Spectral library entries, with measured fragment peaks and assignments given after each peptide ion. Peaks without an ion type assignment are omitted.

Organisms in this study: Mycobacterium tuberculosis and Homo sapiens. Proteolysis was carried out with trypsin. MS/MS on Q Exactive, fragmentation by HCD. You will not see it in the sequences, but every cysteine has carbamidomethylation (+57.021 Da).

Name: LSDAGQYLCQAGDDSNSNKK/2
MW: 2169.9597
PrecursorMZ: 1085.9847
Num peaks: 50
101.07 22 immonium Q
129.07 20 internal-AG
129.10 49 y1-H2O
136.08 18 immonium Y
147.11 17 y1
186.09 45 internal-GQ
187.07 21 internal-DA
201.12 16 b2
203.07 18 internal-SD
243.14 17 internal-NK
244.09 16 internal-DAG
257.12 48 internal-AGQ
274.10 20 internal-SDA
275.21 21 y2
289.10 19 internal-CQ
298.14 20 b3-H2O
316.15 51 b3
331.12 21 internal-SDAG
349.15 28 internal-GQY
359.19 10 a4
360.13 10 internal-CQA
372.15 20 internal-DAGQ
387.19 36 b4
389.25 20 y3
402.18 9 internal-LCQ
420.19 24 internal-AGQY
444.21 28 b5
476.28 27 y4
554.26 10 b6-H2O
555.24 17 b6-NH3
572.27 21 b6
590.32 20 y5
660.33 17 y6-NH3
677.36 87 y6
707.33 17 a7
717.32 26 b7-H2O
718.31 17 b7-NH3
735.33 37 b7
792.38 57 y7
907.40 19 y8
947.40 24 y9-NH3
964.43 100 y9
1035.47 83 y10
1077.46 15 prec-NH3 2+
1146.51 42 y11-NH3
1163.52 26 y11
1306.55 34 y12-NH3
1323.56 90 y12
1436.65 66 y13
1599.71 41 y14
Certainty: 99%

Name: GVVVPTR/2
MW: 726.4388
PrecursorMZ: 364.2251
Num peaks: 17
112.09 7 immonium R-NH3
129.10 100 a2
129.11 4 immonium R
157.10 27 b2
158.09 3 y1-NH3
171.11 4 internal-PT-CO
171.15 23 internal-VV-CO
175.12 49 y1
199.11 4 internal-PT
199.14 2 internal-VV
256.16 9 b3
276.17 3 y2
355.21 3 y3-H2O
356.19 22 y3-NH3
373.22 63 y3
472.29 24 y4
571.35 44 y5
Certainty: 99%

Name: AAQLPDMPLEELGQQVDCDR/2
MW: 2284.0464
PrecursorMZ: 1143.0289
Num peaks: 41
101.07 74 immonium Q
115.09 12 a2
143.08 27 b2
175.12 16 y1
183.15 8 internal-LP-CO
185.09 3 internal-PD-CO
200.10 6 internal-AQ
211.14 7 internal-LP
213.09 28 internal-PD
214.15 6 internal-QL-CO
242.15 5 internal-QL
243.15 6 a3
271.14 100 b3
290.15 4 y2
313.19 4 internal-AQL
326.17 6 internal-LPD
339.20 4 internal-QLP
340.19 7 internal-PLE
344.13 12 internal-PDM
356.23 6 a4
384.22 15 b4
450.18 24 y3
469.23 7 internal-PLEE
554.26 4 internal-PDMPL
565.20 18 y4
582.31 4 internal-PLEEL
664.27 10 y5
683.30 5 internal-PDMPLE
727.34 7 b7
779.86 9 y13 2+
792.33 11 y6
845.38 4 y14 2+
920.39 4 y7
951.42 8 y16 2+
977.41 29 y8
1090.49 17 y9
1219.54 15 y10
1348.58 9 y11
1558.72 36 y13
1689.76 8 y14
1901.84 18 y16
Certainty: 99%